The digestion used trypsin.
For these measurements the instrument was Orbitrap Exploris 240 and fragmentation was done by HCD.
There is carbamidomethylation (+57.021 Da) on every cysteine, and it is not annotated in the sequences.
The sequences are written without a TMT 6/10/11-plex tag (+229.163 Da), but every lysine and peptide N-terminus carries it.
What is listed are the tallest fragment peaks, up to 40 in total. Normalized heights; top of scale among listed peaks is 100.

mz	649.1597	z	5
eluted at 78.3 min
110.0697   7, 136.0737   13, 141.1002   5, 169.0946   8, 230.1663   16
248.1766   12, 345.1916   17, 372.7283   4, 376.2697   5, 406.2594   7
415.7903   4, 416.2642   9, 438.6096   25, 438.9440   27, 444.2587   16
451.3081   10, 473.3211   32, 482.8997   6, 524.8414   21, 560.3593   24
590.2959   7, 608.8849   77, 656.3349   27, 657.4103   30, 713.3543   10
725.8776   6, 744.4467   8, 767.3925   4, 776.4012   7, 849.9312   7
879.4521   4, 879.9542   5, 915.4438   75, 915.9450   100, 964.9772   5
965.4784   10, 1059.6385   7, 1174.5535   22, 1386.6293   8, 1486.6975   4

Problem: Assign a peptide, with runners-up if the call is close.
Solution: DVPDGPLLREETYDVPPAFAKPK - very high

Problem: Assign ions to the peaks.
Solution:
m/z 376.2697: y1
m/z 473.3211: y2
m/z 415.7903: y3^2+
m/z 451.3081: y4^2+
m/z 524.8414: y5^2+
m/z 560.3593: y6^2+
m/z 608.8849: y7^2+
m/z 406.2594: y7^3+
m/z 657.4103: y8^2+
m/z 438.6096: y8^3+
m/z 345.1916: b1
m/z 444.2587: b2
m/z 656.3349: b4
m/z 713.3543: b5
m/z 725.8776: b11^2+
m/z 776.4012: b12^2+
m/z 915.4438: b14^2+
m/z 964.9772: b15^2+
m/z 767.3925: b12-18^2+
m/z 416.2642: a2
m/z 141.1002: int. PA-28
m/z 169.0946: int. PA
m/z 744.4467: int. PAFAK
m/z 136.0737: imm. Y
m/z 230.1663: cleaved tag
m/z 438.9440: y8^3+ isotope
m/z 915.9450: b14^2+ isotope
m/z 965.4784: b15^2+ isotope